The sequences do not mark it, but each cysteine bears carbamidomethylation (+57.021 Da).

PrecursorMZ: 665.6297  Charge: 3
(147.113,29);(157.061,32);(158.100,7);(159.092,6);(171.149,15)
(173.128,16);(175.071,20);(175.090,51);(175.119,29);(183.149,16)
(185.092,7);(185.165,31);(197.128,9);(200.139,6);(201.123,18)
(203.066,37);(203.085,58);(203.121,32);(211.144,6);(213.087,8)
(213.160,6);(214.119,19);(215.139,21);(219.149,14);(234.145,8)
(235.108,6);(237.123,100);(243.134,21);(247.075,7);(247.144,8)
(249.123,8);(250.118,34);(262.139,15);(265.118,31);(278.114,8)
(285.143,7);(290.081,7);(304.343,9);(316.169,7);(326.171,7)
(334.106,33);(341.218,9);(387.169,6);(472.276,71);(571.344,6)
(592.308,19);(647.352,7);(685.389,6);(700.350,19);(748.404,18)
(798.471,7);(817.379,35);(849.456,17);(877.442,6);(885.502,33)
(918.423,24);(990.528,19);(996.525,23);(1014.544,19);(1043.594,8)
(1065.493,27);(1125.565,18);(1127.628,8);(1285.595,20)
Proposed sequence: SDMVNYCEFTRPFNSK
ID confidence: 99%
Close rivals: none
Chemical formula: C86H127N23O28S2; Theoretical neutral mass: 1993.8662 Da; Precursor error: +0.5 ppm; Intensity explained: 20%; Cleavages seen: 10 of 15; Residues whose order the peaks leave open: S1-D2, V4-Y6, P12-N14
Peak identities:
(147.113,29) y1;(157.061,32) unknown;(158.100,7) unknown;(159.092,6) unknown;(171.149,15) unknown
(173.128,16) unknown;(175.071,20) a2;(175.090,51) unknown;(175.119,29) unknown;(183.149,16) unknown
(185.092,7) unknown;(185.165,31) unknown;(197.128,9) unknown;(200.139,6) unknown;(201.123,18) unknown
(203.066,37) b2;(203.085,58) unknown;(203.121,32) unknown;(211.144,6) unknown;(213.087,8) unknown
(213.160,6) unknown;(214.119,19) unknown;(215.139,21) unknown;(219.149,14) unknown;(234.145,8) y2
(235.108,6) unknown;(237.123,100) unknown;(243.134,21) unknown;(247.075,7) unknown;(247.144,8) unknown
(249.123,8) unknown;(250.118,34) unknown;(262.139,15) unknown;(265.118,31) unknown;(278.114,8) unknown
(285.143,7) unknown;(290.081,7) unknown;(304.343,9) unknown;(316.169,7) unknown;(326.171,7) unknown
(334.106,33) b3;(341.218,9) unknown;(387.169,6) unknown;(472.276,71) unknown;(571.344,6) unknown
(592.308,19) y5;(647.352,7) unknown;(685.389,6) unknown;(700.350,19) unknown;(748.404,18) y6
(798.471,7) unknown;(817.379,35) unknown;(849.456,17) y7;(877.442,6) unknown;(885.502,33) unknown
(918.423,24) unknown;(990.528,19) unknown;(996.525,23) y8;(1014.544,19) unknown;(1043.594,8) unknown
(1065.493,27) unknown;(1125.565,18) y9;(1127.628,8) unknown;(1285.595,20) y10
Likely interfering peptide: AMLESINVPLDK [z=2] - 203.085 is b2, 262.139 is y2, 316.169 is b3, 472.276 is y4, 571.344 is y5, 685.389 is y6, 798.471 is y7, 885.502 is y8, 1014.544 is y9, 1127.628 is y10

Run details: Proteolytic enzyme: trypsin. The mass spectrometer was Q Exactive.